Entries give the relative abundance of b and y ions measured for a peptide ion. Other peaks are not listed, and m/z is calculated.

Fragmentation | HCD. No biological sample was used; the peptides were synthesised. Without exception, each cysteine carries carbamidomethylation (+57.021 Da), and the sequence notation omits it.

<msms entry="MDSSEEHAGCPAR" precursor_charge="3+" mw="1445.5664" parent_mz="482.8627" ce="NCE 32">
<mz_array>175.119 246.156 247.075 334.107 343.209 384.682 449.203 503.239 513.725 557.241 560.261 600.757 631.298 658.270 768.357 897.400 1026.442 1113.474</mz_array>
<intensity_array>190 10 290 30 300 480 130 100 110 300 819 789 959 999 470 170 70 30</intensity_array>
<ann>"y1" "y2" "b2" "b3" "y3" "y7++" "y8++" "y4" "y9++" "y10++" "y5" "y11++" "y6" "y12++" "y7" "y8" "y9" "y10"</ann>
</msms>

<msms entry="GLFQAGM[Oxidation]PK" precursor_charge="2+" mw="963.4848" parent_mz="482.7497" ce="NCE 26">
<mz_array>147.113 171.113 244.166 318.181 324.163 391.201 397.697 446.240 448.222 454.239 517.277 519.260 647.318 721.334 794.387</mz_array>
<intensity_array>10 180 230 130 70 40 629 40 420 20 40 999 500 20 370</intensity_array>
<ann>"y1" "b2" "y2" "b3" "y6++" "y3" "y7++" "b4" "y4" "y8++" "b5" "y5" "y6" "b7" "y7"</ann>
</msms>

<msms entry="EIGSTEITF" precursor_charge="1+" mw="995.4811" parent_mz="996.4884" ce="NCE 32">
<mz_array>166.086 243.134 267.134 300.155 380.218 387.187 488.235 617.278 730.362</mz_array>
<intensity_array>103 720 588 206 103 206 602 999 191</intensity_array>
<ann>"y1" "b2" "y2" "b3" "y3" "b4" "b5" "b6" "b7"</ann>
</msms>

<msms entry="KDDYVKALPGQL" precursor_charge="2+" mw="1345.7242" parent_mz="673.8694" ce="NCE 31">
<mz_array>132.102 244.129 260.160 317.182 359.156 414.235 515.782 522.219 527.319 544.293 608.322 621.288 726.451 749.383 820.420 825.519 933.504 988.583 1030.557 1087.578 1103.609 1218.636</mz_array>
<intensity_array>40 150 130 100 110 999 40 100 100 40 230 250 120 100 160 80 739 60 60 100 70 140</intensity_array>
<ann>"y1" "b2" "y2" "y3" "b3" "y4" "b9++" "b4" "y5" "b10++" "b11++" "b5" "y7" "b6" "b7" "y8" "b8" "y9" "b9" "b10" "y10" "y11"</ann>
</msms>

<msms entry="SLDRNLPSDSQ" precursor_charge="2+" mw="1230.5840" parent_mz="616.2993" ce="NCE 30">
<mz_array>147.076 201.123 234.108 349.135 398.719 472.251 499.749 533.220 586.294 646.304 699.378 796.431 883.463 998.490 1031.475 1085.522</mz_array>
<intensity_array>390 50 320 40 60 40 50 579 90 30 999 50 140 440 70 230</intensity_array>
<ann>"y1" "b2" "y2" "y3" "b7++" "b4" "b9++" "y5" "b5" "y6" "b6" "b7" "b8" "b9" "y9" "b10"</ann>
</msms>

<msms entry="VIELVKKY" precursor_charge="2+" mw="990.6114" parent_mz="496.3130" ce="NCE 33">
<mz_array>182.081 213.160 310.176 325.715 342.202 390.237 438.271 446.779 455.286 537.340 554.355 650.424 779.466 810.545 892.550</mz_array>
<intensity_array>450 639 210 30 410 120 539 360 170 240 30 360 999 20 180</intensity_array>
<ann>"y1" "b2" "y2" "y5++" "b3" "y6++" "y3" "y7++" "b4" "y4" "b5" "y5" "y6" "b7" "y7"</ann>
</msms>

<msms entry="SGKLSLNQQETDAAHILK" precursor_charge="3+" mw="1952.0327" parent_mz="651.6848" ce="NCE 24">
<mz_array>147.113 260.197 273.156 350.703 386.240 414.732 434.748 478.762 510.340 543.283 563.299 586.356 627.328 700.399 767.441 784.407 790.887 828.457 840.949 847.429 868.489 903.971 997.531</mz_array>
<intensity_array>375 125 125 125 375 500 125 375 125 624 250 375 125 250 375 749 250 250 500 375 999 500 999</intensity_array>
<ann>"y1" "y2" "b3" "b7++" "b4" "b8++" "y8++" "b9++" "y4" "b10++" "y10++" "b6" "y11++" "b7" "y7" "y14++" "b15++" "b8" "y15++" "b16++" "y8" "b17++" "y9"</ann>
</msms>

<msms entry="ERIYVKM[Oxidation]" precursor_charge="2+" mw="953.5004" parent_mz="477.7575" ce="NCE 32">
<mz_array>166.053 286.151 294.148 393.217 395.235 399.235 413.236 556.280 562.298 661.367 669.364 789.462</mz_array>
<intensity_array>999 80 190 40 10 60 70 20 320 599 20 579</intensity_array>
<ann>"y1" "b2" "y2" "y3" "b6++" "b3" "y6++" "y4" "b4" "b5" "y5" "b6"</ann>
</msms>

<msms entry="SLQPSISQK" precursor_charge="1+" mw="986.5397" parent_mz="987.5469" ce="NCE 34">
<mz_array>147.113 201.123 275.171 329.182 362.203 426.235 475.287 513.267 562.320 626.351 659.372 713.383 787.431 841.441 900.515</mz_array>
<intensity_array>30 110 60 200 370 30 110 130 60 40 999 30 40 10 10</intensity_array>
<ann>"y1" "b2" "y2" "b3" "y3" "b4" "y4" "b5" "y5" "b6" "y6" "b7" "y7" "b8" "y8"</ann>
</msms>

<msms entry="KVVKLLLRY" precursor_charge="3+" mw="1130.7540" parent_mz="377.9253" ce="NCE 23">
<mz_array>182.081 228.171 282.679 284.713 338.182 339.221 341.255 403.268 451.266 452.803 455.334 475.847 502.337 564.350 568.418 677.434 805.529</mz_array>
<intensity_array>20 140 100 120 80 130 100 180 879 440 190 10 999 809 50 310 120</intensity_array>
<ann>"y1" "b2" "y4++" "b5++" "y2" "y5++" "b6++" "y6++" "y3" "y7++" "b4" "b8++" "y8++" "y4" "b5" "y5" "y6"</ann>
</msms>

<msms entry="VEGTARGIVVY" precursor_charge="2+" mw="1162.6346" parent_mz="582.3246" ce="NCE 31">
<mz_array>182.081 229.118 281.150 286.140 392.719 442.253 614.326 671.347 706.425 777.462 784.431 878.509 883.500 935.531 982.568 1064.573</mz_array>
<intensity_array>480 280 350 20 150 120 30 20 20 40 370 30 999 490 360 100</intensity_array>
<ann>"y1" "b2" "y2" "b3" "b8++" "b9++" "b6" "b7" "y6" "y7" "b8" "y8" "b9" "y9" "b10" "y10"</ann>
</msms>

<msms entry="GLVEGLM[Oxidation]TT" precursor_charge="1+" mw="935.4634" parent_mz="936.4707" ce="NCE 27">
<mz_array>171.113 270.181 368.149 399.224 456.245 481.233 538.254 569.329 667.297 716.365 766.365 817.412</mz_array>
<intensity_array>120 260 969 260 490 290 420 999 779 939 450 569</intensity_array>
<ann>"b2" "b3" "y3" "b4" "b5" "y4" "y5" "b6" "y6" "b7" "y7" "b8"</ann>
</msms>

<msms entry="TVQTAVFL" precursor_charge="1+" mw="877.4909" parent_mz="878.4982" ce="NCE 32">
<mz_array>201.123 279.170 329.182 430.230 501.267 600.335</mz_array>
<intensity_array>557 327 999 596 845 384</intensity_array>
<ann>"b2" "y2" "b3" "b4" "b5" "b6"</ann>
</msms>

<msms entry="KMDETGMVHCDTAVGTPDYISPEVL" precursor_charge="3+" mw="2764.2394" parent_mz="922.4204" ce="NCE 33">
<mz_array>132.102 231.170 375.170 457.266 504.212 544.298 652.757 703.281 738.799 788.334 793.322 816.844 867.368 892.390 973.408 1029.449 1054.940 1111.482 1189.480 1304.507 1360.699 1461.747</mz_array>
<intensity_array>240 569 110 999 80 330 140 200 480 509 120 250 669 230 480 150 300 190 70 60 70 90</intensity_array>
<ann>"y1" "y2" "b3" "y4" "b4" "y5" "b11++" "b12++" "b13++" "b14++" "b7" "b15++" "b16++" "b8" "b18++" "b9" "b19++" "b20++" "b10" "b11" "y13" "y14"</ann>
</msms>